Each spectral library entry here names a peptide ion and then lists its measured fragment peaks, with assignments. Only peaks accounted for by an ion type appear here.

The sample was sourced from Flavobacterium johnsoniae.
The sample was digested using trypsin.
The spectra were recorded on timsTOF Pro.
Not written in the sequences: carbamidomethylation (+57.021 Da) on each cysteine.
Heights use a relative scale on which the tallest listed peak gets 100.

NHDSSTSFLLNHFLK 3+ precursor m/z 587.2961
235.087: 5 = b2-NH3
252.106: 19 = b2
365.193: 11 = LNH internal
386.229: 10 = y6++
399.177: 13 = NHF internal
436.150: 8 = b4-H2O
495.219: 14 = b9++
523.188: 8 = b5-H2O
541.204: 5 = b5
544.324: 28 = y4
581.618: 25 = p-NH3+++
624.240: 9 = b6-H2O
658.362: 53 = y5
668.799: 6 = b12-NH3++
711.267: 43 = b7-H2O
712.247: 6 = b7-NH3
729.278: 23 = b7
754.428: 8 = y6-NH3
754.896: 10 = y13++
755.397: 16 = y13++ isotope
771.454: 68 = y6
858.336: 16 = b8-H2O
876.339: 31 = b8
884.532: 34 = y7
1031.592: 7 = y8
1500.675: 13 = b13
1759.874: 100 = p
Estimated confidence: 99%

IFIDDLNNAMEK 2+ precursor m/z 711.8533
233.164: 29 = a2
592.282: 11 = y5
706.314: 33 = y6
819.406: 18 = y7
934.427: 33 = y8
1049.457: 100 = y9
1162.547: 81 = y10
Estimated confidence: 99%